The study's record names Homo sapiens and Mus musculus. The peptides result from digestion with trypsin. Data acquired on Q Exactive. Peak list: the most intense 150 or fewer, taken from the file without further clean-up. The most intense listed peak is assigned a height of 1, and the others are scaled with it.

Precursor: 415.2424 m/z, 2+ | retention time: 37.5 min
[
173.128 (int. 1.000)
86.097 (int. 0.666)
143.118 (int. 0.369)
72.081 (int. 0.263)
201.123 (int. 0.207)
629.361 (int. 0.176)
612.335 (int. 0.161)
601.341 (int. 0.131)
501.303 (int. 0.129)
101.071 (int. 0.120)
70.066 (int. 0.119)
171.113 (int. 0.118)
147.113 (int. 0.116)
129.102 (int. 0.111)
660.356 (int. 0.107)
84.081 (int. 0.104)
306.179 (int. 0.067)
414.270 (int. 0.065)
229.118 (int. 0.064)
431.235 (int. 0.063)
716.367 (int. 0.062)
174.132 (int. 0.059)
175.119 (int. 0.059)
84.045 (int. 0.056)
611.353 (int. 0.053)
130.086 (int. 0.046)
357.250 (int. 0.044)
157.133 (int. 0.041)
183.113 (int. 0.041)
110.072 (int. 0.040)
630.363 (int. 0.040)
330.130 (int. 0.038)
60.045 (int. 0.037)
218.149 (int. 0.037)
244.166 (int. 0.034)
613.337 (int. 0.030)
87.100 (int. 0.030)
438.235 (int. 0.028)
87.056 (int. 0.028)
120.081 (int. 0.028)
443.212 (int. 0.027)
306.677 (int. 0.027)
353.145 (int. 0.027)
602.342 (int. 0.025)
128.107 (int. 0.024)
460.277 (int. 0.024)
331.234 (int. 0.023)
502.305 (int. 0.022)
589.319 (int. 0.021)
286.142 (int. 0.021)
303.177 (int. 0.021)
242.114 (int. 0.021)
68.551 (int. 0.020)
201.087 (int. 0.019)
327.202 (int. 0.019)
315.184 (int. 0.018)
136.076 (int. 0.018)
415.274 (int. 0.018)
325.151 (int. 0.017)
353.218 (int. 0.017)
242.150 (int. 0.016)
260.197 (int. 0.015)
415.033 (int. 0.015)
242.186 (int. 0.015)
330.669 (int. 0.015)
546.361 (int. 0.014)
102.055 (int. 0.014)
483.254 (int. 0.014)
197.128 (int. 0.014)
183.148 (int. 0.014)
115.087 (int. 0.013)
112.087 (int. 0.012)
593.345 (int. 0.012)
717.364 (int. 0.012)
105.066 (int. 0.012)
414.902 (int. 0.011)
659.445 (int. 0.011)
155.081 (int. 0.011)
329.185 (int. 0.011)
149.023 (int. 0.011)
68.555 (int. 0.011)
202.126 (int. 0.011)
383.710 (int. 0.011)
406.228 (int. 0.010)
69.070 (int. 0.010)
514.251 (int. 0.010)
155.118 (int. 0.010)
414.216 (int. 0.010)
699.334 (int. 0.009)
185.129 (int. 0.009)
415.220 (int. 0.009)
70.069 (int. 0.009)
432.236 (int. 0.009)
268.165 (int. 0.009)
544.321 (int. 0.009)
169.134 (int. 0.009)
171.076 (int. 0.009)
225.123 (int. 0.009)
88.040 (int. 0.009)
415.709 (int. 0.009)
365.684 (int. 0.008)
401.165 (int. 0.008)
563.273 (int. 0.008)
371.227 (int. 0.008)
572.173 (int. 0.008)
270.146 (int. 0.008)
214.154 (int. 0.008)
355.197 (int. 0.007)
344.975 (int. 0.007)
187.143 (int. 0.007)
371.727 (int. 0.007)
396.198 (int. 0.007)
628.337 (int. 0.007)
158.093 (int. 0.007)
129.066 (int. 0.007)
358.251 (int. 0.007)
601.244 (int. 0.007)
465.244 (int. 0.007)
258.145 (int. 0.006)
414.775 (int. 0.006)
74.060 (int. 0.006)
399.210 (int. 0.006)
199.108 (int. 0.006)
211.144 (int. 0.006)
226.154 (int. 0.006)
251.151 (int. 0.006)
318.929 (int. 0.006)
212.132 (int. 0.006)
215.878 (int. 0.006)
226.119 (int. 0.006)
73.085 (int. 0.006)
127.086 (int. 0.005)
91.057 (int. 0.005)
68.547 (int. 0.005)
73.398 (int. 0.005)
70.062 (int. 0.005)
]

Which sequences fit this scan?
SIQSGPLK - confident

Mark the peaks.
mz,ion
147.113,y1
260.197,y2
357.250,y3
501.303,y5
629.361,y6
315.184,y6²⁺
201.123,b2
329.185,b3
129.102,y1-H2O
130.086,y1-NH3
242.186,y2-H2O
242.150,y5-H2O²⁺
611.353,y6-H2O
612.335,y6-NH3
306.179,y6-H2O²⁺
183.113,b2-H2O
60.045,a1
173.128,a2
127.086,int GP-CO
155.081,int GP
183.148,int PL-CO
211.144,int PL
242.114,int SGP
268.165,int GPL
355.197,int SGPL
70.066,Imm-P
84.045,Imm-Q-NH3
84.081,Imm-K-NH3
86.097,Imm-L/I
101.071,Imm-Q
87.100,Imm-L/I M+1
174.132,a2 M+1
202.126,b2 M+1
358.251,y3 M+1
502.305,y5 M+1
613.337,y6-NH3 M+1
630.363,y6 M+1

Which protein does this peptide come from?
MICOS complex subunit MIC60 (IMMT, Q16891, Homo sapiens), residues 103 to 110.

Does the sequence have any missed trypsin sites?
Zero.

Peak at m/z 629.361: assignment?
The ion observed at m/z 629.361 is y6. It represents the last 6 residues (QSGPLK), charge 1+.

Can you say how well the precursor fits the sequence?
The theoretical value, m/z 415.2425, yields a relative error of -0.3 ppm.